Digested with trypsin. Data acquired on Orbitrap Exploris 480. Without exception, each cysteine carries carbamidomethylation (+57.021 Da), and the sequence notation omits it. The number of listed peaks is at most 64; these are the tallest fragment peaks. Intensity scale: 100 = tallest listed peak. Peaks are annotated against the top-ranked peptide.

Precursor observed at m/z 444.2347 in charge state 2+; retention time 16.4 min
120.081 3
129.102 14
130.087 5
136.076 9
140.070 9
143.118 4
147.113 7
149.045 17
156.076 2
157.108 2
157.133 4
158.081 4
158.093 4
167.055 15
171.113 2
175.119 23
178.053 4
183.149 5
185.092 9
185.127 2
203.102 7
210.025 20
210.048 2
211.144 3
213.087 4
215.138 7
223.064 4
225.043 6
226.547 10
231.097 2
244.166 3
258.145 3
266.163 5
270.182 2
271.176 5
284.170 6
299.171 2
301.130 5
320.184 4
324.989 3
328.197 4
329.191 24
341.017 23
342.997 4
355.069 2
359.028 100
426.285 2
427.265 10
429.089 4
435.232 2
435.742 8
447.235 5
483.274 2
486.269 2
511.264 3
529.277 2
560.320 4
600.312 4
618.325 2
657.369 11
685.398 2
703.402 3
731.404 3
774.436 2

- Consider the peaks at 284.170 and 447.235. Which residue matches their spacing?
  The gap equals 163.065 and corresponds to tyrosine (Y), which has a residue mass of 163.063.

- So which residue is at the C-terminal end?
  That is lysine (K).

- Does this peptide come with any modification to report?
  Modifications to report: none.

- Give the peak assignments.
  [(147.113, "y1 +K"), (284.170, "y2 +H"), (447.235, "y3 +Y"), (560.320, "y4 +L"), (657.369, "y5 +P"), (329.191, "y5²⁺"), (231.097, "b2 +ET"), (129.102, "y1-H2O"), (130.087, "y1-NH3"), (266.163, "y2-H2O"), (213.087, "b2-H2O"), (203.102, "a2"), (435.232, "prec-H2O²⁺"), (136.076, "imm. Y")]

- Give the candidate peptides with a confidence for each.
  ETPLYHK
Certainty: very strong, 98%

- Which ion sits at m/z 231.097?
  m/z 231.097 is assigned as b2, that is, the first 2 residues (ET), charge 1+.